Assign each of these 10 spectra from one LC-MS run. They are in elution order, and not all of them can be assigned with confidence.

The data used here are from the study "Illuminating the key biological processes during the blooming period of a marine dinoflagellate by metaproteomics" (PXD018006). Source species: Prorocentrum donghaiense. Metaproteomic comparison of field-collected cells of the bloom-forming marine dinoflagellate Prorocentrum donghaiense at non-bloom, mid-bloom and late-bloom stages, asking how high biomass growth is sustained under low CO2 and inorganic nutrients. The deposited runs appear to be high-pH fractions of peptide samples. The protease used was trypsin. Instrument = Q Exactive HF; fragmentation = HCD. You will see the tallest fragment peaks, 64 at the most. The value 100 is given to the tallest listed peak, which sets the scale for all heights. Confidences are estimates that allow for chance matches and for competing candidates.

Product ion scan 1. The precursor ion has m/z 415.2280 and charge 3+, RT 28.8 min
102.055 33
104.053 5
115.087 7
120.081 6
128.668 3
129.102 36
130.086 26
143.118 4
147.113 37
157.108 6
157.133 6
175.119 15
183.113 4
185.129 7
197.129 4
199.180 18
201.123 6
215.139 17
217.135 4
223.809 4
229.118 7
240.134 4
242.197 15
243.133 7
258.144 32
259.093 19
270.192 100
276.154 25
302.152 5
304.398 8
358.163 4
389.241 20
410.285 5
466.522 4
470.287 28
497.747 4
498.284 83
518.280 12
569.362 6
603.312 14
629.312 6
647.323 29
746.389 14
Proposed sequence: RIPMVEEIEK
Estimated probability: 99%
Modified residues: none
Calculated monoisotopic mass: 1242.6642 Da
Order not fixed by the main ion series: R1-I2, P3-M4
Peak annotations: E immonium (102.055) | M immonium (104.053) | y1-H2O (129.102) | y1-NH3 (130.086) | y1 (147.113) | b3-H2O^2 (175.119) | internal VE-CO (201.123) | internal EI-CO (215.139) | internal VE (229.118) | a2 (242.197) | internal EI (243.133) | y2-H2O (258.144) | internal EE (259.093) | b2 (270.192) | y2 (276.154) | internal VEE (358.163) | y3 (389.241) | a4 (470.287) | b4 (498.284) | y4 (518.280) | y5-H2O (629.312) | y5 (647.323) | y6 (746.389)

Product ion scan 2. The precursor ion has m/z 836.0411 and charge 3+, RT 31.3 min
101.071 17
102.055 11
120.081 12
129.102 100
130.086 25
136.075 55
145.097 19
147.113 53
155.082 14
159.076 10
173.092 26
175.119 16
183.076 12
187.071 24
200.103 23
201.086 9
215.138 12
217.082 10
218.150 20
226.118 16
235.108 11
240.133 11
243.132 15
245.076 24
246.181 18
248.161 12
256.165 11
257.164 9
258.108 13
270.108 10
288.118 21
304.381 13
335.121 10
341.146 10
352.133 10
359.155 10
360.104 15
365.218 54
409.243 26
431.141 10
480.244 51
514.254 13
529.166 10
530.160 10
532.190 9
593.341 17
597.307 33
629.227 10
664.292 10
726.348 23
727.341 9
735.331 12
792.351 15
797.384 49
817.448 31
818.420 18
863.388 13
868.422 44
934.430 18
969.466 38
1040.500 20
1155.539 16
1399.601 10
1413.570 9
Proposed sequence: AQKGEYDAATADEDATAAEGMYVK via the M+1 peak
Estimated probability: 99%
Modified residues: none
Calculated monoisotopic mass: 2504.1013 Da
Order not fixed by the main ion series: A1-Q2, K3-D7, T10-A11, D12-E13, G20-M21
Peak annotations: Q immonium (101.071) | E immonium (102.055) | y1-H2O (129.102) | y1-NH3 (130.086) | Y immonium (136.075) | y1 (147.113) | b2-NH3 (183.076) | b2 (200.103) | y2 (246.181) | internal DAA (258.108) | internal TAD-H2O (270.108) | internal TAD (288.118) | internal GMY (352.133) | internal DAAT (359.155) | internal DED (360.104) | y3 (409.243) | internal ADED (431.141) | y5 (597.307) | y6 (726.348) | b7 (792.351) | y7 (797.384) | b8 (863.388) | y8 (868.422) | b9 (934.430) | y9 (969.466) | y10 (1040.500) | y11 (1155.539) | y13 (1399.601)

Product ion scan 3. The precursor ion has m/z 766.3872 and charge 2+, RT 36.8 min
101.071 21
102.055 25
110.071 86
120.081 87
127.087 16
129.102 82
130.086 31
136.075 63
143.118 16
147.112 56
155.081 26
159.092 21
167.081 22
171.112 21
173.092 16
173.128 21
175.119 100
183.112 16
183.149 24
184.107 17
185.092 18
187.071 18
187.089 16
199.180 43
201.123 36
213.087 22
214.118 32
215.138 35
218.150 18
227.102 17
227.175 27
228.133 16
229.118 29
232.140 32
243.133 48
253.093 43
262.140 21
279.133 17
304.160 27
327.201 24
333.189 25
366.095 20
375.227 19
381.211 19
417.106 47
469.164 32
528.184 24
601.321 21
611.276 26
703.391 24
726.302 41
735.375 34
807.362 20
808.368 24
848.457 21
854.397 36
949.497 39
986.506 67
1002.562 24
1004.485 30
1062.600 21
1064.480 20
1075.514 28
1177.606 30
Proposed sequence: TDHDLTIGVEFGAR via the M+1 peak
Estimated probability: 85%
Modified residues: none
Calculated monoisotopic mass: 1529.7474 Da
Order not fixed by the main ion series: T1-H3, G8-A13
Peak annotations: E immonium (102.055) | H immonium (110.071) | F immonium (120.081) | y1 (175.119) | b4 (469.164) | y7 (735.375) | y8 (848.457) | y9 (949.497) | y10 (1062.600) | y11 (1177.606)

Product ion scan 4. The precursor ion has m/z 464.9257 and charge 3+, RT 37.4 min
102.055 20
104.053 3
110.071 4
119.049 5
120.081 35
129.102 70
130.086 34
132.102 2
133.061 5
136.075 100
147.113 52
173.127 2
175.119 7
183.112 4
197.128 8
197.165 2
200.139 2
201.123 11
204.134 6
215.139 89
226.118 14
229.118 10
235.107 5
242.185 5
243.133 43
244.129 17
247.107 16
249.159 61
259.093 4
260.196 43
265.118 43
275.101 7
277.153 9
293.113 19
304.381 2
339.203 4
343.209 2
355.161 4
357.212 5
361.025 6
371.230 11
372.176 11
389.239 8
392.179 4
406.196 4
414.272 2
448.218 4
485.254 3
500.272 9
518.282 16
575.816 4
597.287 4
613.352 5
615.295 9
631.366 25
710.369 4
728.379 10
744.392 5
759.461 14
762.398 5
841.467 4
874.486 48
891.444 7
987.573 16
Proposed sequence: no peptide assigned

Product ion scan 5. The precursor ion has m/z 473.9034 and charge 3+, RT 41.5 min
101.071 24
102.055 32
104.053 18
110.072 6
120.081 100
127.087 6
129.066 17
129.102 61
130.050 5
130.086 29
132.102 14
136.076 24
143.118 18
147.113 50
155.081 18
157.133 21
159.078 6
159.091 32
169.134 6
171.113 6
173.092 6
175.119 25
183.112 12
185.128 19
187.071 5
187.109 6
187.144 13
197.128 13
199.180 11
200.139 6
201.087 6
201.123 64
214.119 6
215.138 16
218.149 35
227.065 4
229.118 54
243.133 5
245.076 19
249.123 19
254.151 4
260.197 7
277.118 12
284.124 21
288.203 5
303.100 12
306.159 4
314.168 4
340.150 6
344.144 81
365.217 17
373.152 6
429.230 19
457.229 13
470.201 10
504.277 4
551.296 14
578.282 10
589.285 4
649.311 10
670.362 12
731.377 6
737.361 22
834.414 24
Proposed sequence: VEDLQPGEWFAK via the M+1 peak
Estimated probability: 99%
Modified residues: none
Calculated monoisotopic mass: 1417.6878 Da
Order not fixed by the main ion series: V1-E2, G7-E8
Peak annotations: Q immonium (101.071) | E immonium (102.055) | F immonium (120.081) | internal PG-CO (127.087) | y1-H2O (129.102) | y1-NH3 (130.086) | y1 (147.113) | internal PG (155.081) | internal GE-CO (159.078) | W immonium (159.091) | y3^2 (183.112) | internal GE (187.071) | y2-H2O (200.139) | a2 (201.123) | y2 (218.149) | internal ED-H2O (227.065) | b2 (229.118) | internal ED (245.076) | internal PGE (284.124) | b3 (344.144) | y3 (365.217) | internal GEW (373.152) | b4 (457.229) | internal PGEW (470.201) | y4 (551.296) | y6 (737.361) | y7 (834.414)

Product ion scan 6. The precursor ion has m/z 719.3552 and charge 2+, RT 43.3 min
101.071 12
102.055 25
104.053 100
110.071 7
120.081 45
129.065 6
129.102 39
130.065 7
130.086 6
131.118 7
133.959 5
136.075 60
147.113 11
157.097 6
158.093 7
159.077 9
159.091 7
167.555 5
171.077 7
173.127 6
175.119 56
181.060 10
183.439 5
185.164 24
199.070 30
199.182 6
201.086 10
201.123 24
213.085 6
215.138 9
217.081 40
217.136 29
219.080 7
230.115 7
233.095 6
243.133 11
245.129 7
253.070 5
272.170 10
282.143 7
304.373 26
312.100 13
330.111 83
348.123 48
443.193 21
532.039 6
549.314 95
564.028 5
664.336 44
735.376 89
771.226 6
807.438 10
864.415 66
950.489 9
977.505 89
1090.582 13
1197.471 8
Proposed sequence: ESMILEAN(deam)NFLR
Estimated probability: 98%
Modified residues: deamidation on N8
Calculated monoisotopic mass: 1436.6970 Da
Order not fixed by the main ion series: E1-S2, N9-L11
Peak annotations: a1 (102.055) | M immonium (104.053) | F immonium (120.081) | y1-NH3 (158.093) | y1 (175.119) | b2-H2O (199.070) | internal EA (201.086) | internal LE-CO (215.138) | b2 (217.081) | internal MI-CO (217.136) | internal SM (219.080) | internal LE (243.133) | internal MI (245.129) | b3-H2O (330.111) | b3 (348.123) | b4-H2O (443.193) | y4 (549.314) | y5 (664.336) | y6 (735.376) | y7 (864.415) | y8 (977.505) | y9 (1090.582)

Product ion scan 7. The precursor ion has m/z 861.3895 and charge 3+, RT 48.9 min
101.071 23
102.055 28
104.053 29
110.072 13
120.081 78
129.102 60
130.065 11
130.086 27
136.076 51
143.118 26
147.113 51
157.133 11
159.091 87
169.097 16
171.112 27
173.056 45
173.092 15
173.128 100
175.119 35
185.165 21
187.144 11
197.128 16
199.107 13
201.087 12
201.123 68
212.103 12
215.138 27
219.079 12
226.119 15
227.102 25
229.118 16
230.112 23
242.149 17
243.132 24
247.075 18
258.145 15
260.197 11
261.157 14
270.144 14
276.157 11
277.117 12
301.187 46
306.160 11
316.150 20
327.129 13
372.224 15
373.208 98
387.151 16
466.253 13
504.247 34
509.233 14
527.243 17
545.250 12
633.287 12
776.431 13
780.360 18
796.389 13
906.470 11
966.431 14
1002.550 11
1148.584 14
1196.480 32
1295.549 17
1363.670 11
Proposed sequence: TVDGTAPATLTQMVDDGEFEMPEK
Estimated probability: 99%
Modified residues: none
Calculated monoisotopic mass: 2581.1564 Da
Order not fixed by the main ion series: T1-V2, G4-A6, P7-M13, G17-E18
Peak annotations: Q immonium (101.071) | E immonium (102.055) | M immonium (104.053) | F immonium (120.081) | y1-H2O (129.102) | y1-NH3 (130.086) | y1 (147.113) | internal AP (169.097) | internal DG (173.056) | internal TA (173.092) | a2 (173.128) | internal TL-CO (187.144) | internal TL-H2O (197.128) | internal PE-CO (199.107) | b2 (201.123) | internal TQ-H2O (212.103) | internal TL (215.138) | internal PE (227.102) | internal TQ (230.112) | y2-H2O (258.145) | internal TAP (270.144) | y2 (276.157) | internal EF (277.117) | b3 (316.150) | y3 (373.208) | internal VDDG (387.151) | y4 (504.247) | b6-H2O (527.243) | b6 (545.250) | y5 (633.287) | y6 (780.360) | b9-H2O (796.389) | y8 (966.431) | y10 (1196.480) | y11 (1295.549)

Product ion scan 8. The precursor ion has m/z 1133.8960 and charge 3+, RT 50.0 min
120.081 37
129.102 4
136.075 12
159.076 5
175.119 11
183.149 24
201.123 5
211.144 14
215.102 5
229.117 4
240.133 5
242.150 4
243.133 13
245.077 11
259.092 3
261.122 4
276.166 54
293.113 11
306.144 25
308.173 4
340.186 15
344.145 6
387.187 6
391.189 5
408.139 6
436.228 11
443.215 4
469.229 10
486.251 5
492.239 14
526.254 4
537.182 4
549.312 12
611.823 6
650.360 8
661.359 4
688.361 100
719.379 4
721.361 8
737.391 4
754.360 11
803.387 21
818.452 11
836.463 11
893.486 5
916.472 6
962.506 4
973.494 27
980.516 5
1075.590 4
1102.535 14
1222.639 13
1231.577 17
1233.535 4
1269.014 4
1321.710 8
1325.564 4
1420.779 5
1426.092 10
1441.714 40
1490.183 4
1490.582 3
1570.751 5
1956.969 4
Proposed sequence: GLHQITSVGSLEVVDEYEPIEEGLDPVTDTR via the M+2 peak
Estimated probability: 99%
Modified residues: none
Calculated monoisotopic mass: 3396.6573 Da
Order not fixed by the main ion series: G1-H3, L11-E12, D15-Y17, P19-I20, P26-V27
Peak annotations: Y immonium (136.075) | y1 (175.119) | internal PI-CO (183.149) | internal SL (201.123) | internal PI (211.144) | internal VD (215.102) | internal EV (229.117) | internal QI (242.150) | internal LE (243.133) | internal DE (245.077) | internal EE (259.092) | y2 (276.166) | internal EY (293.113) | b3 (308.173) | internal EPI (340.186) | internal VDE (344.145) | internal GSLE (387.187) | y3 (391.189) | internal DEY (408.139) | b4 (436.228) | internal EVVD (443.215) | internal EPIE (469.229) | y4 (492.239) | internal DEYE (537.182) | b5 (549.312) | b12^2 (611.823) | b6 (650.360) | b13^2 (661.359) | y6 (688.361) | b7-H2O (719.379) | y13^2 (721.361) | b7 (737.391) | y7 (803.387) | b8-H2O (818.452) | b8 (836.463) | b9 (893.486) | y8 (916.472) | b10-H2O (962.506) | y9 (973.494) | b10 (980.516) | b11-H2O (1075.590) | y10 (1102.535) | b12 (1222.639) | y11 (1231.577) | b13 (1321.710) | b14 (1420.779) | y13 (1441.714) | y14 (1570.751)

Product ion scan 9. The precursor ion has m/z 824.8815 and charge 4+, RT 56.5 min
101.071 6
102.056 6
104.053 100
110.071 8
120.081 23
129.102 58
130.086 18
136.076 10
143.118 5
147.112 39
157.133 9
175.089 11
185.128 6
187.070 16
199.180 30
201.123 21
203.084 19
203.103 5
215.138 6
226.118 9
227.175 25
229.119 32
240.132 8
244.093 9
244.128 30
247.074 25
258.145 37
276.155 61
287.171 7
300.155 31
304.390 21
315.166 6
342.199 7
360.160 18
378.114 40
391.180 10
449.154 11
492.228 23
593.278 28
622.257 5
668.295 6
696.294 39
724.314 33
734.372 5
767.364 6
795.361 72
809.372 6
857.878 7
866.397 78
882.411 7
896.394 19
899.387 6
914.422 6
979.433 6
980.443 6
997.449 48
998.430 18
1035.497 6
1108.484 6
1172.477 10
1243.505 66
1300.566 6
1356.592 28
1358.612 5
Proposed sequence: SEEHGGVVAMMDLLIADLDKEM(ox)ASMTTQ(deam)EK
Estimated probability: 80%
Peak annotations: E immonium (102.056) | M immonium (104.053) | H immonium (110.071) | y1-H2O (129.102) | y1-NH3 (130.086) | y1 (147.112) | internal IA-CO (157.133) | internal AM-CO (175.089) | internal IA (185.128) | internal AD (187.070) | internal LL-CO (199.180) | internal DL-CO (201.123) | internal AM (203.084) | y3^2 (203.103) | internal LL (227.175) | internal DL (229.119) | internal DK (244.128) | internal MD (247.074) | y2-H2O (258.145) | y2 (276.155) | internal IAD (300.155) | internal DLL (342.199) | internal MDL (360.160) | internal MMD (378.114) | internal AMMD (449.154) | b12^2 (622.257) | a7 (668.295) | b7 (696.294) | y20^3 (767.364) | b8 (795.361) | y15^2 (857.878) | b9 (866.397) | y8 (896.394) | y16^2 (914.422) | b10-H2O (979.433) | b10-H2O isotope (980.443) | b10 (997.449) | y10-CH4SO (1108.484) | y10 (1172.477) | b12 (1243.505) | y11 (1300.566) | b13 (1356.592)

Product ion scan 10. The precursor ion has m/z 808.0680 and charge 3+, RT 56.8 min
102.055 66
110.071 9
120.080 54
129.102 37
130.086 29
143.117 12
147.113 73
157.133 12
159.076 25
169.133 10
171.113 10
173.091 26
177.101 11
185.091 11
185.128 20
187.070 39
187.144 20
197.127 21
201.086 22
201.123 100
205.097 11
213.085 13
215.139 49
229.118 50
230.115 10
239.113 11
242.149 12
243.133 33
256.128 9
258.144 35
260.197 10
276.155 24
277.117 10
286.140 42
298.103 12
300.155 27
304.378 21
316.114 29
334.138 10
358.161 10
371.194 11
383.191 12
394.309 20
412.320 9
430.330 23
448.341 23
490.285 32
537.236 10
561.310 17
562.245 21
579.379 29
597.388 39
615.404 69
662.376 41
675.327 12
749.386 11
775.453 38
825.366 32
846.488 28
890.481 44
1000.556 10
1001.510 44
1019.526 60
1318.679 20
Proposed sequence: none found